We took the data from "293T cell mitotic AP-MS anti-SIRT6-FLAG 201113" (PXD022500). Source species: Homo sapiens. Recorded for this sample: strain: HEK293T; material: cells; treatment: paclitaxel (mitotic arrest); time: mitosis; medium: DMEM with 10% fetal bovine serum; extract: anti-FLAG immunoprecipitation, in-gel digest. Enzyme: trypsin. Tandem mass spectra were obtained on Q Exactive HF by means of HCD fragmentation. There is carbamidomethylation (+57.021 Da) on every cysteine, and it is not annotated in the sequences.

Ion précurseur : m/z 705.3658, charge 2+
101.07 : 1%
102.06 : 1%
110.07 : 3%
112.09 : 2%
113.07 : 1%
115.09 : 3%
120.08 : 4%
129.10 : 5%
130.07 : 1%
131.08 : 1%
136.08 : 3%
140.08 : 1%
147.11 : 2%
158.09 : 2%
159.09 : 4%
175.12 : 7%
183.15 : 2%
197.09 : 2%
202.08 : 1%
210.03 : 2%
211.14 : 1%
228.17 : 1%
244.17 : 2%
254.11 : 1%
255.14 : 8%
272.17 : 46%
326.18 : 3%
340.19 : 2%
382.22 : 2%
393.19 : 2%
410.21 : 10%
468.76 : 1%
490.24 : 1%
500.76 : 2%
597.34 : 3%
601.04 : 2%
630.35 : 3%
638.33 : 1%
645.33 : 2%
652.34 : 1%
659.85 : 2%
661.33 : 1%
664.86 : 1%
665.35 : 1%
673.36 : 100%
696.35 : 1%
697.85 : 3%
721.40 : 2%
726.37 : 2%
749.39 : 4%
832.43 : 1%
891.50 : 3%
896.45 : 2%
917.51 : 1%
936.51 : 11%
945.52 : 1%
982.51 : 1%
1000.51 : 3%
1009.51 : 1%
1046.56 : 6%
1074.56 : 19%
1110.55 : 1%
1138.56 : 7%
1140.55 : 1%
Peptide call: VN(-nh3)GRPLEM(ox)IEPR
Confidence: likely, 70%
Matched peaks: 102.06: immonium E | 112.09: immonium R-NH3 | 158.09: y1-NH3 | 175.12: y1 | 254.11: b3 | 255.14: y2-NH3 | 272.17: y2 | 340.19: PLE internal | 382.22: a4 | 393.19: b4-NH3 | 410.21: b4 | 468.76: y8-CH4SO++ | 490.24: b5-NH3 | 500.76: y8++ | 661.33: y5 | 673.36: precursor-CH4SO++ | 696.35: precursor-H2O++ | 726.37: y6-CH4SO | 749.39: b7 | 832.43: b8-CH4SO | 936.51: y8-CH4SO | 945.52: b9-CH4SO | 982.51: y8-H2O | 1000.51: y8 | 1009.51: b9 | 1074.56: b10-CH4SO | 1110.55: a10 | 1138.56: b10